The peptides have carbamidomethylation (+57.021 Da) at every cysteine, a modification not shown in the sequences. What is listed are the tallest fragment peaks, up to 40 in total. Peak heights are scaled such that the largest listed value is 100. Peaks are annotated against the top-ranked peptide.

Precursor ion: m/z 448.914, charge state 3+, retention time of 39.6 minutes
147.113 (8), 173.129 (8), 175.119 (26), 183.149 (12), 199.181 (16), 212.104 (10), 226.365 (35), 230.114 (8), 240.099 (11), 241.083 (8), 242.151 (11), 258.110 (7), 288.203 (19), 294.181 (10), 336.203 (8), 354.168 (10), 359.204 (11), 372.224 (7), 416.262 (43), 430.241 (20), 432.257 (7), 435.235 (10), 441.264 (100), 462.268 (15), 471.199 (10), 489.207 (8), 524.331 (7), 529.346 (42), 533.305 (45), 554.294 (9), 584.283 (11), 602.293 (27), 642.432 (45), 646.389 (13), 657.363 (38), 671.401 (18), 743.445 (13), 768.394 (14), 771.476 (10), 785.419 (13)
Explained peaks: 533.31: y(5) | 602.29: b(5) | 175.12: y(1) | 288.20: y(2) | 462.27: y(4) | 646.39: y(6) | 743.45: y(7) | 584.28: b(5)-H2O | 471.20: b(4)-H2O | 489.21: b(4) | 372.22: y(7)(2+)
Best hit: HSYTLPIASSIR
Confidence: very high
Modified residues: none | Elemental formula: C60H97N17O18 | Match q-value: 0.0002 | Organism: Homo sapiens | Measured neutral mass: 1343.720 Da | Order taken from the database: H1-T4

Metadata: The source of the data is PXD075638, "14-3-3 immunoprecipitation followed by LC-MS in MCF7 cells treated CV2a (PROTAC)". This sample is of Homo sapiens origin. The sample: strain: MCF7; material: cells; extract: pan-14-3-3 immunoprecipitation. Proteins were subjected to digestion with trypsin. For these measurements the instrument was Orbitrap Exploris 480 and fragmentation was done by HCD.